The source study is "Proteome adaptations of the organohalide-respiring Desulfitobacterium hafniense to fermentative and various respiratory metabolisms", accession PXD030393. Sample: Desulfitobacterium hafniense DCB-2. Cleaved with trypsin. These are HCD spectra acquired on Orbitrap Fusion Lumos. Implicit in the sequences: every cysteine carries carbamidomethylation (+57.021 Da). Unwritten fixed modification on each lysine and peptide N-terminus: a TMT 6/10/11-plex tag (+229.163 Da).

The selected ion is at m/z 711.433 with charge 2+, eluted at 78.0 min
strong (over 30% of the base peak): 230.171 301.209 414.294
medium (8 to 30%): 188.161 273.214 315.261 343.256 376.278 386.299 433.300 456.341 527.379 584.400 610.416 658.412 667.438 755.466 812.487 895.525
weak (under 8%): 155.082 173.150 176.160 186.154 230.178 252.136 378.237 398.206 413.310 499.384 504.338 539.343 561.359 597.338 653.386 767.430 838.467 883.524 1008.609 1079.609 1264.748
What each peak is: 376.278 y1 +K, 539.343 y2 +Y, 653.386 y3 +N, 767.430 y4 +N, 838.467 y5 +A, 1079.609 y7 +LQ, 343.256 b1 +L, 456.341 b2 +L, 584.400 b3 +Q, 883.524 b6 +ANN, 315.261 a1, 230.171 whole tag
Hits:
* LLQANNYK 90%
Elemental formula: C59[13C]8H110N14[15N]2O17
Theoretical neutral mass: 1420.8444 Da
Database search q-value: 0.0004
Protein match: Transcriptional regulator, XRE family (Dhaf_1696, B8FPS8)
Protein's organism: Desulfitobacterium hafniense
Order not shown by the fragments: none